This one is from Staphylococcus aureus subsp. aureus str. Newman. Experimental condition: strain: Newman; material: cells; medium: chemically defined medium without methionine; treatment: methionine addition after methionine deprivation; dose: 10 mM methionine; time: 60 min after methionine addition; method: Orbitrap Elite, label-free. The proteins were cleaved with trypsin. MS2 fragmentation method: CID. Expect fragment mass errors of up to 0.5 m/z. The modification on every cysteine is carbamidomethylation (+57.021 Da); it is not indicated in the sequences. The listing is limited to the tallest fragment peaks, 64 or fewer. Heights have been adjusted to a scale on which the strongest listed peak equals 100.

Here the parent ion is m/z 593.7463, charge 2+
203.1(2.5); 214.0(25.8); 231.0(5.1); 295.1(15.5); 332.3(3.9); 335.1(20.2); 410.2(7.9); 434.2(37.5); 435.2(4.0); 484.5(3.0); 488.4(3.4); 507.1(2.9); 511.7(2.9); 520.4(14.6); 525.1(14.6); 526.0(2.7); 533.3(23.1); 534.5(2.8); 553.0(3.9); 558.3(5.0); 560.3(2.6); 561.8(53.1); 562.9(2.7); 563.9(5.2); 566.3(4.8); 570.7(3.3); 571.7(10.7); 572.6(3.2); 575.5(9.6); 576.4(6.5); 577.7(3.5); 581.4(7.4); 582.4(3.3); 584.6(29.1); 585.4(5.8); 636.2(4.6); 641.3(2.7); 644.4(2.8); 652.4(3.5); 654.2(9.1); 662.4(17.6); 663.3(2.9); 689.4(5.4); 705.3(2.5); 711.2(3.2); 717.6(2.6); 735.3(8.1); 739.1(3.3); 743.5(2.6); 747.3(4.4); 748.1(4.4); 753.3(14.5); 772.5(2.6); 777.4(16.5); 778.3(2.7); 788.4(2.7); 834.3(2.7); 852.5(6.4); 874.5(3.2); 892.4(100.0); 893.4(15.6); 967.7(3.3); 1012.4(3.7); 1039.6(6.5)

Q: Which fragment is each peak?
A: y2+ 335.1, y3+ 434.2, y4+ 533.3, y5+ 662.4, y6+ 777.4, y7+ 892.4, y8++ 520.4, b2+ 295.1, b3+ 410.2, b4+ 525.1, b5+ 654.2, b6+ 753.3, b7+ 852.5, b8+ 1012.4, y5-H2O+ 644.4, b4-H2O+ 507.1, b5-H2O+ 636.2, b6-H2O+ 735.3, b7-H2O+ 834.3, precursor-H2O++ 584.6, y3+ isotope 435.2, b4+ isotope 526.0, y4+ isotope 534.5, y5+ isotope 663.3, y6+ isotope 778.3, y7+ isotope 893.4

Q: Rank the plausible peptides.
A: FM(ox)DDEVVCR
Match probability: 99%

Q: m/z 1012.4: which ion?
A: At m/z 1012.4 the ion is b8+, which denotes the first 8 residues (FMDDEVVC), charge 1+.